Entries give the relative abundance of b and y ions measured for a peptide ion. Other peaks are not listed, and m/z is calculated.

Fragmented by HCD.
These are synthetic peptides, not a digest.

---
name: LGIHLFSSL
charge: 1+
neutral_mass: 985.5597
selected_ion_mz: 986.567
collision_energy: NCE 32
mass_to_charge: [421.256, 534.340, 681.408, 703.377, 768.440, 855.472, 873.483, 306.166, 566.318, 816.461]
rel: [100, 82, 38, 24, 16, 8, 7, 2, 2, 2]
annotation: ["b4", "b5", "b6", "y6", "b7", "b8", "y8", "y3", "y5", "y7"]

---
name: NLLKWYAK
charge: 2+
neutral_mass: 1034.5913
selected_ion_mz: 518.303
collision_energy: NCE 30
mass_to_charge: [567.293, 218.150, 147.113, 381.213, 469.313, 461.281, 921.556, 695.388, 818.456, 889.493, 404.739, 348.197, 655.393]
rel: [100, 54, 53, 46, 43, 39, 16, 14, 11, 10, 8, 7, 7]
annotation: ["y4", "y2", "y1", "y3", "b4", "y7 2+", "y7", "y5", "b6", "b7", "y6 2+", "y5 2+", "b5"]

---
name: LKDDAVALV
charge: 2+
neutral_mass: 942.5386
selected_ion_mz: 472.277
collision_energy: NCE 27
mass_to_charge: [713.383, 826.467, 118.086, 231.170, 642.346, 543.277, 357.195, 302.207, 242.186, 321.676, 472.313, 413.737, 415.735, 830.462]
rel: [100, 41, 38, 26, 23, 6, 5, 4, 3, 2, 2, 1, 1, 1]
annotation: ["b7", "b8", "y1", "y2", "b6", "b5", "b7 2+", "y3", "b2", "b6 2+", "y5", "b8 2+", "y8 2+", "y8"]

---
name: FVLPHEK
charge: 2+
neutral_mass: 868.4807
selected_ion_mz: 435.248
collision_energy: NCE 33
mass_to_charge: [510.267, 247.144, 413.214, 623.351, 276.155, 722.420, 147.113, 255.637, 312.179, 360.228]
rel: [100, 72, 70, 47, 16, 13, 6, 4, 3, 2]
annotation: ["y4", "b2", "y3", "y5", "y2", "y6", "y1", "y4 2+", "y5 2+", "b3"]

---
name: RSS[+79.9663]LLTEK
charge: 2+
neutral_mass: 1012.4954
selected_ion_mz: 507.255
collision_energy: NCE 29
mass_to_charge: [147.113, 377.203, 276.155, 637.307, 867.397, 603.371, 244.140, 490.287, 524.223, 369.681, 411.139, 738.355]
rel: [100, 73, 54, 52, 32, 26, 21, 12, 11, 8, 8, 8]
annotation: ["y1", "y3", "y2", "b5", "b7", "y5", "b2", "y4", "b4", "b6 2+", "b3", "b6"]

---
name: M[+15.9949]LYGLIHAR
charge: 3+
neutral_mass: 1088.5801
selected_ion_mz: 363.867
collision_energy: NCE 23
mass_to_charge: [415.238, 333.706, 383.215, 496.299, 192.111, 666.405, 246.156, 471.780, 248.653, 175.119, 305.195, 261.127, 609.383, 594.296, 424.190, 481.212, 829.468]
rel: [100, 86, 60, 27, 22, 22, 20, 16, 14, 10, 9, 8, 6, 5, 4, 2, 2]
annotation: ["y7 2+", "y6 2+", "y3", "y4", "y3 2+", "y6", "y2", "y8 2+", "y4 2+", "y1", "y5 2+", "b2", "y5", "b5", "b3", "b4", "y7"]

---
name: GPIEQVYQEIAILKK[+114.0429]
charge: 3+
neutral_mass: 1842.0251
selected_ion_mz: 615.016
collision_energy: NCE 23
mass_to_charge: [686.456, 1044.500, 502.335, 624.335, 389.251, 799.540, 788.441, 787.398, 343.732, 400.274, 610.356, 915.457, 928.583, 261.156, 397.208, 1228.621, 525.267, 268.166, 308.213, 723.919, 1157.584, 528.824, 844.983, 155.081, 659.890, 464.795]
rel: [100, 47, 38, 24, 16, 15, 13, 12, 11, 10, 10, 10, 10, 8, 8, 8, 7, 6, 6, 6, 6, 5, 5, 4, 4, 3]
annotation: ["y5", "b9", "y3", "b6", "y2", "y6", "y12 2+", "b7", "y5 2+", "y6 2+", "y9 2+", "b8", "y7", "y1", "b4", "b11", "b5", "b3", "y4 2+", "y11 2+", "b10", "y8 2+", "y13 2+", "b2", "y10 2+", "y7 2+"]

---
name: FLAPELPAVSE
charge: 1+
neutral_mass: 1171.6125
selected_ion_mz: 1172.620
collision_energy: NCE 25
mass_to_charge: [502.251, 671.376, 841.430, 938.535, 912.467, 615.335, 558.292, 839.466, 1025.567, 768.429, 332.197, 334.161, 429.250, 261.160]
rel: [100, 65, 63, 40, 20, 17, 14, 11, 8, 4, 3, 3, 2, 1]
annotation: ["y5", "b6", "y8", "b9", "y9", "y6", "b5", "b8", "b10", "b7", "b3", "y3", "b4", "b2"]

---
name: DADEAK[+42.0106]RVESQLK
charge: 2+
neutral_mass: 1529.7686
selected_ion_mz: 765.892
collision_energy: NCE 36
mass_to_charge: [1271.586, 147.113, 260.197, 1056.496, 302.098, 187.071, 1143.528, 475.287, 828.385, 615.346, 1384.670, 1100.642, 927.453, 859.500, 708.378, 431.141, 550.825, 1029.605, 528.751, 672.859, 1229.685, 502.178, 604.330, 703.398, 672.284, 1344.712, 414.696, 464.230, 388.255, 636.297]
rel: [100, 86, 80, 78, 54, 49, 44, 42, 38, 29, 28, 27, 22, 20, 19, 18, 18, 18, 16, 15, 14, 13, 13, 12, 10, 9, 6, 4, 3, 3]
annotation: ["b11", "y1", "y2", "b9", "b3", "b2", "b10", "y4", "b7", "y10 2+", "b12", "y9", "b8", "y7", "y12 2+", "b4", "y9 2+", "y8", "b9 2+", "y11 2+", "y10", "b5", "y5", "y6", "b6", "y11", "b7 2+", "b8 2+", "y3", "b11 2+"]

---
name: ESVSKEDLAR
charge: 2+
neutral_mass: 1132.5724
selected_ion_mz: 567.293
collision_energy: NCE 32
mass_to_charge: [818.437, 603.310, 409.722, 731.405, 502.772, 359.240, 459.256, 474.267, 175.119, 217.082, 917.505, 366.206, 246.156, 316.150, 775.347, 959.468, 403.182, 660.320, 1004.537]
rel: [100, 62, 33, 33, 31, 27, 27, 22, 20, 20, 16, 11, 4, 4, 4, 4, 2, 2, 2]
annotation: ["y7", "y5", "y7 2+", "y6", "y9 2+", "y3", "y8 2+", "y4", "y1", "b2", "y8", "y6 2+", "y2", "b3", "b7", "b9", "b4", "b6", "y9"]

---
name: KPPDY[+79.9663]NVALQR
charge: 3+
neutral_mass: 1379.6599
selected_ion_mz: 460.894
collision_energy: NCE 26
mass_to_charge: [487.299, 416.262, 795.307, 894.376, 303.178, 398.157, 681.264, 175.119, 586.367, 208.634, 244.153, 447.691, 226.155, 965.413, 341.136, 438.235, 293.687]
rel: [100, 91, 77, 27, 24, 12, 9, 8, 7, 6, 6, 6, 5, 5, 3, 3, 2]
annotation: ["y4", "y3", "b6", "b7", "y2", "b6 2+", "b5", "y1", "y5", "y3 2+", "y4 2+", "b7 2+", "b2", "b8", "b5 2+", "b4", "y5 2+"]

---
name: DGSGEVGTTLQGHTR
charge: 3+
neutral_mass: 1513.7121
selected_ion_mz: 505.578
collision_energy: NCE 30
mass_to_charge: [485.757, 598.306, 470.247, 535.291, 173.056, 711.390, 970.506, 812.437, 628.323, 406.722, 457.246, 260.088, 413.226, 913.485, 276.167, 599.812, 671.839, 446.152, 175.119, 356.198, 299.656, 1069.575, 317.109, 700.350, 207.116, 235.627]
rel: [100, 95, 79, 79, 49, 48, 46, 38, 35, 26, 23, 20, 16, 16, 14, 14, 14, 12, 11, 10, 7, 7, 5, 5, 4, 3]
annotation: ["y9 2+", "y5", "y4", "y10 2+", "b2", "y6", "y9", "y7", "y12 2+", "y7 2+", "y8 2+", "b3", "y3", "y8", "y2", "y11 2+", "y13 2+", "b5", "y1", "y6 2+", "y5 2+", "y10", "b4", "y14 2+", "y3 2+", "y4 2+"]

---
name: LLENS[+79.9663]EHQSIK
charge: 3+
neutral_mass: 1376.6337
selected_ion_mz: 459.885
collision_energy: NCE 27
mass_to_charge: [632.782, 147.113, 227.175, 576.240, 612.346, 475.287, 347.229, 908.387, 260.197, 454.697, 511.719, 741.389]
rel: [100, 62, 40, 38, 26, 23, 18, 12, 9, 9, 9, 9]
annotation: ["y10 2+", "y1", "b2", "y9 2+", "y5", "y4", "y3", "y7", "y2", "y7 2+", "y8 2+", "y6"]

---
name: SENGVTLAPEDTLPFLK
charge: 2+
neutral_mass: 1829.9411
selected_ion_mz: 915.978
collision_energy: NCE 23
mass_to_charge: [1059.572, 1130.609, 1344.741, 772.384, 504.318, 487.215, 1243.693, 701.346, 388.146, 588.262, 331.125, 807.940, 1327.638, 147.113, 217.082, 718.450, 833.477, 1443.809, 1500.831, 260.197, 617.402, 962.519]
rel: [100, 53, 46, 24, 22, 18, 16, 11, 8, 6, 3, 3, 3, 2, 2, 2, 2, 2, 2, 1, 1, 1]
annotation: ["y9", "y10", "y12", "b8", "y4", "b5", "y11", "b7", "b4", "b6", "b3", "y15 2+", "b13", "y1", "b2", "y6", "y7", "y13", "y14", "y2", "y5", "y8"]